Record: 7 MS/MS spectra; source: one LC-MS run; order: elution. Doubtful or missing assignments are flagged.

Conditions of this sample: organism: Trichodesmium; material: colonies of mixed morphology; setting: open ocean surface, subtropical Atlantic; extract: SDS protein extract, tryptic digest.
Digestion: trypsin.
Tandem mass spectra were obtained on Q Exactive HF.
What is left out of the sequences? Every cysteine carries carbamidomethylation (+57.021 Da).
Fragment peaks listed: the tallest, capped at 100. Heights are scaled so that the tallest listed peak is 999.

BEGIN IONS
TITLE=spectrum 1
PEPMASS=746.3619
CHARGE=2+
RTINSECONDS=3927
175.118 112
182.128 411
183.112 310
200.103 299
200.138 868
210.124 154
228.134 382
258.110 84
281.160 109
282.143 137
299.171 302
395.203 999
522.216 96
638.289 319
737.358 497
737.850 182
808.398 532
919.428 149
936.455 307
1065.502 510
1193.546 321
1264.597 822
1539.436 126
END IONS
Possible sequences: {"QVAQEQGLQN[+0.9840]GYR": "confident, 98%"}
Chemical formula: C62H98N20O23 | Precursor error: -1.4 ppm | Bond coverage: 8 of 12
Matched peaks: 395.203 (y(3)) | 200.138 (a(2)) | 1264.597 (y(11)) | 808.398 (y(7)) | 1065.502 (y(9)) | 737.358 (parent-H2O²⁺) | 228.134 (b(2)) | 1193.546 (y(10)) | 638.289 (y(5)) | 936.455 (y(8)) | 299.171 (b(3)) | 200.103 (int AQ) | 737.850 (parent-NH3²⁺) | 210.124 (b(2)-H2O) | 919.428 (y(8)-NH3) | 282.143 (b(3)-NH3) | 175.118 (y(1)) | 281.160 (b(3)-H2O) | 258.110 (int QE)

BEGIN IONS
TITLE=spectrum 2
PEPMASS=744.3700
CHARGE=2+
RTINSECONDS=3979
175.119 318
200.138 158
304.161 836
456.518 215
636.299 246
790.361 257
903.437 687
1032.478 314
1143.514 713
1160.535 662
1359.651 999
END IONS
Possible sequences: {"KAQQELEE[+14.0157]AE[+14.0157]ER": "doubtful, 25%", "KAQQELE[+14.0157]EAE[+14.0157]ER": "doubtful, 25%", "KAQQELE[+14.0157]E[+14.0157]AEER": "doubtful, 25%", "something else": "doubtful, 25%"}
Too few site-determining ions to place the modification firmly.
Matched peaks for the leading candidate: 1359.651 (y(11)) | 304.161 (y(2)) | 1143.514 (y(9)-NH3) | 903.437 (y(7)) | 1160.535 (y(9)) | 175.119 (y(1)) | 1032.478 (y(8)) | 790.361 (y(6)) | 636.299 (y(10)-NH3²⁺) | 200.138 (b(2))

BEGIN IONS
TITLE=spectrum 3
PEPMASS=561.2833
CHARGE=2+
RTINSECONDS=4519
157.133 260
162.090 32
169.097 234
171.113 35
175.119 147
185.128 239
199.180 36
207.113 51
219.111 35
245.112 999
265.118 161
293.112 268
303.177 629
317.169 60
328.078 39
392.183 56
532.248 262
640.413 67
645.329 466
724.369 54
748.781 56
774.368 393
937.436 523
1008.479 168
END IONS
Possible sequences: {"LAYEINN[+0.9840]QR": "fairly confident, 95%"}
Chemical formula: C48H76N14O17 | Precursor error: +0.7 ppm | Bond coverage: 7 of 8
Matched peaks: 303.177 (y(2)) | 937.436 (y(7)) | 645.329 (y(5)) | 774.368 (y(6)) | 293.112 (int YE) | 532.248 (y(4)) | 157.133 (a(2)) | 185.128 (b(2)) | 1008.479 (y(8)) | 265.118 (int YE-CO) | 175.119 (y(1))

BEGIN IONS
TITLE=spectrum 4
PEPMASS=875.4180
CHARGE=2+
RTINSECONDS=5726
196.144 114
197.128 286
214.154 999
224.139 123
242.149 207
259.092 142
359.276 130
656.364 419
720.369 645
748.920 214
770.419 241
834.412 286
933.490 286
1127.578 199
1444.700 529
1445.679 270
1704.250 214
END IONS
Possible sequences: {"QISTEEEVNPM[+31.9898]TLAR": "doubtful, 35%", "something else": "leaning, 65%"}
Matched peaks: 214.154 (a(2)) | 720.369 (y(6)) | 933.490 (y(8)) | 834.412 (y(7)) | 242.149 (b(2)) | 259.092 (int EE) | 224.139 (b(2)-H2O)

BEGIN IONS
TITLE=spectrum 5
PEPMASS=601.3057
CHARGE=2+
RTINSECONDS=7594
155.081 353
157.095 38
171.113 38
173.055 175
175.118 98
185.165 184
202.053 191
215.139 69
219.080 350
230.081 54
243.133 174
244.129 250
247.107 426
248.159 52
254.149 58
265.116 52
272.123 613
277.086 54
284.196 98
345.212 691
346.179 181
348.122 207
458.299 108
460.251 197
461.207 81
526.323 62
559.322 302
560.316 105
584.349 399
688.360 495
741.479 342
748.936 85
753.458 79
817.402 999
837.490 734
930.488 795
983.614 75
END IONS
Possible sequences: {"DGVIEEVRGEV": "fairly confident, 85%", "something else": "doubtful, 15%"}
Chemical formula: C50H84N14O20 | Precursor error: -1.5 ppm | Bond coverage: 6 of 10
Matched peaks: 817.402 (y(7)) | 930.488 (y(8)) | 272.123 (b(3)) | 688.360 (y(6)) | 559.322 (y(5)) | 244.129 (a(3)) | 460.251 (y(4)) | 173.055 (b(2)) | 243.133 (int IE) | 215.139 (int IE-CO)

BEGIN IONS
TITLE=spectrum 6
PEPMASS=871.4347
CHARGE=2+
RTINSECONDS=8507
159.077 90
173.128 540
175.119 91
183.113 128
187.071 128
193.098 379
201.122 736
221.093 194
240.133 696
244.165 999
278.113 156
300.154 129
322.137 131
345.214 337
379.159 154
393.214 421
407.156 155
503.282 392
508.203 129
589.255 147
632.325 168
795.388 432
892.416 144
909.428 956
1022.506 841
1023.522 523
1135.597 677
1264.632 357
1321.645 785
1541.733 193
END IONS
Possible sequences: unassigned

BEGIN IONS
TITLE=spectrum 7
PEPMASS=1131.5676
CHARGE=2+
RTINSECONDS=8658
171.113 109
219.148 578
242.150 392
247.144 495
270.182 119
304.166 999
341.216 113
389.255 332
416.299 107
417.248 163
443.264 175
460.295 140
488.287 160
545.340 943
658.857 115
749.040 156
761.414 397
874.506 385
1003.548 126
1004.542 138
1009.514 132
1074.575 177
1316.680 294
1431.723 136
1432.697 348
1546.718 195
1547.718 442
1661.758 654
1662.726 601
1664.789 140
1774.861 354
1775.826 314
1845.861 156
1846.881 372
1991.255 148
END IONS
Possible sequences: no reliable match